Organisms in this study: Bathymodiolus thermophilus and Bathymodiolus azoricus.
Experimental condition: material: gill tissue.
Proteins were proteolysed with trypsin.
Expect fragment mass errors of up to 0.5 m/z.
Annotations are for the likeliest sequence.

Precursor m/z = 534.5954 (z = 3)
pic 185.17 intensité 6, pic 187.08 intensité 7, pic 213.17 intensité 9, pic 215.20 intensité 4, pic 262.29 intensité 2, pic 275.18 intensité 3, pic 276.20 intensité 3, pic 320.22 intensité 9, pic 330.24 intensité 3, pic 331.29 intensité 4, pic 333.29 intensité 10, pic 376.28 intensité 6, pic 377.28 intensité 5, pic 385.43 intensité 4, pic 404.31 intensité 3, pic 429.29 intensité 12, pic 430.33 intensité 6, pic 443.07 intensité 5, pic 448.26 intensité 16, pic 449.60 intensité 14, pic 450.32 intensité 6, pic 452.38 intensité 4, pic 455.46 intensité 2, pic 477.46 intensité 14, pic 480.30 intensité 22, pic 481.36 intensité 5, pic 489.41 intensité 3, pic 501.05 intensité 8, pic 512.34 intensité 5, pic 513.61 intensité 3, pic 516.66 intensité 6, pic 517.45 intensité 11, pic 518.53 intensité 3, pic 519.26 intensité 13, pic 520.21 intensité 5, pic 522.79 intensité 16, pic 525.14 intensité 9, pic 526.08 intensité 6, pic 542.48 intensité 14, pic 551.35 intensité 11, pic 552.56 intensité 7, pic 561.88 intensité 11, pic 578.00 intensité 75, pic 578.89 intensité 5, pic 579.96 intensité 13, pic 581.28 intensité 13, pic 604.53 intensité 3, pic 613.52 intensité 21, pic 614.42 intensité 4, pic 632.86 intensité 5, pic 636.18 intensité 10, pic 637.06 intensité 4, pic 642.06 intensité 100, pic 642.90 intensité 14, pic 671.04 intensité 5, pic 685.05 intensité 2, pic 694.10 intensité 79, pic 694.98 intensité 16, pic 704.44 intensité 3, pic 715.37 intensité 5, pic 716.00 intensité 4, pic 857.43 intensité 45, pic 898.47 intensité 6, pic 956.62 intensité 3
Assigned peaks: y2 +SR at 262.29 | y3 +A at 333.29 | y4 +F at 480.30 | y5 +A at 551.35 | y8 +PSY at 898.47 | y8(2+) at 449.60 | y10(2+) +GK at 542.48 | y11(2+) +A at 578.00 | y12(2+) +A at 613.52 | y13(2+) +G at 642.06 | y14(2+) +F at 715.37 | y14(3+) at 477.46 | b3 +DGF at 320.22 | b5 +GA at 448.26 | b6 +A at 519.26 | b8 +GK at 704.44 | b12(2+) at 561.88 | b14(2+) +FA at 671.04 | b11-18(2+) at 517.45 | y4 isotope at 481.36 | b6 isotope at 520.21
Hits:
  DGFGAAGKPSYAFASR	very strong, 99%
Modified residues: none | Elemental formula: C72H104N20O22 | Mass error: +0.6 ppm | Intensity explained: 50% | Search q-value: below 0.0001 | Neutral mass: 1600.764 Da | Order taken from the database: D1-G2, G7-K8, P9-Y11, S15-R16